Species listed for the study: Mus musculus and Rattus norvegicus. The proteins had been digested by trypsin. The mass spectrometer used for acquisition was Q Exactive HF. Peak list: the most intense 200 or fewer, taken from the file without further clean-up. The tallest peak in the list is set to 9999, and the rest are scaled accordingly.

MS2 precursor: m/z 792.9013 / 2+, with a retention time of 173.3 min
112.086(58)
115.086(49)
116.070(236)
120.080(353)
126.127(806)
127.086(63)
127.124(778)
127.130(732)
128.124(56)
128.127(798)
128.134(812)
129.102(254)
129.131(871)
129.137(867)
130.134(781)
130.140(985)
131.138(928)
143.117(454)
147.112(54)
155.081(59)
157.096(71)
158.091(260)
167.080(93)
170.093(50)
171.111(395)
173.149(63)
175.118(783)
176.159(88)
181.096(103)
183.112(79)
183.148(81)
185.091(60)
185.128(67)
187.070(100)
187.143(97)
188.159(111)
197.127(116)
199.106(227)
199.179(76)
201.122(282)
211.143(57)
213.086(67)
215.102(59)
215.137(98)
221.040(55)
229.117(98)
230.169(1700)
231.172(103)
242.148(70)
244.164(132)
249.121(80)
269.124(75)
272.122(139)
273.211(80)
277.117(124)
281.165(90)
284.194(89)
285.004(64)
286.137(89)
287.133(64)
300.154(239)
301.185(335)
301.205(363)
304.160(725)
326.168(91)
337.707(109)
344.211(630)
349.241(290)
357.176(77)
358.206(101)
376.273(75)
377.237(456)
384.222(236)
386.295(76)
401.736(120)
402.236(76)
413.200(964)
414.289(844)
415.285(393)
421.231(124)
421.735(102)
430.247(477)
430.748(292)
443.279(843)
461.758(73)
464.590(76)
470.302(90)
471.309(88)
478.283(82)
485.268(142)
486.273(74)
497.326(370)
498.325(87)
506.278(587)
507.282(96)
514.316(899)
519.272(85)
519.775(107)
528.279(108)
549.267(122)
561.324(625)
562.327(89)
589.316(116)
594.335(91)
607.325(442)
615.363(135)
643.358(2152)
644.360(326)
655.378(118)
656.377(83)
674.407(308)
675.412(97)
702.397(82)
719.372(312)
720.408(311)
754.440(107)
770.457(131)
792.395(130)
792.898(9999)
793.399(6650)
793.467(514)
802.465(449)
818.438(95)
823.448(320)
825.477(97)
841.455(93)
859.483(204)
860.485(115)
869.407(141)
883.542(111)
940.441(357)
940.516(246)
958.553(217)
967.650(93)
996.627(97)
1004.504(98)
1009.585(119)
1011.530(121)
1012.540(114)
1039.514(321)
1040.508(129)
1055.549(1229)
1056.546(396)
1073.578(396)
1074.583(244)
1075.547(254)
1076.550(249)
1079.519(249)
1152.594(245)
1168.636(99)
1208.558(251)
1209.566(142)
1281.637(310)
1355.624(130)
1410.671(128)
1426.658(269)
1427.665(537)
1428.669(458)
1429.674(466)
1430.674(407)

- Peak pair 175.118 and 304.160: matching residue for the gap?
  The peaks are 129.042 apart, matching glutamate (E) with residue mass 129.043.

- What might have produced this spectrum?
  1) [+229.1629]-FETLC[+45.9877]AVLEER [99%]

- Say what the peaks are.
  175.118 y(1), 304.160 y(2), 1079.519 y(9), 1208.558 y(10), 377.237 b(1), 506.278 b(2), 607.325 b(3), 720.408 b(4), 869.407 b(5), 940.441 b(6), 1039.514 b(7), 1152.594 b(8), 1281.637 b(9), 1410.671 b(10), 158.091 y(1)-NH3, 287.133 y(2)-NH3, 528.279 y(4)-H2O, 589.316 b(3)-H2O, 702.397 b(4)-H2O, 349.241 a(1), 478.283 a(2), 792.898 precursor(2+), 284.194 int AVL, 112.086 immonium R-NH3, 120.080 immonium F, 230.169 whole tag, 126.127 reporter, 127.124 reporter, 127.130 reporter, 128.124 reporter, 128.127 reporter, 128.134 reporter, 129.131 reporter, 129.137 reporter, 130.134 reporter, 130.140 reporter, 131.138 reporter, 231.172 whole tag+i, 507.282 b(2)+i, 793.399 precursor(2+)+i, 1040.508 b(7)+i, 1209.566 y(10)+i

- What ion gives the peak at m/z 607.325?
  What appears at m/z 607.325 is b(3), namely the first 3 residues (FET), charge 1+.

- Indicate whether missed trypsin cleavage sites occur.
  Count: 0.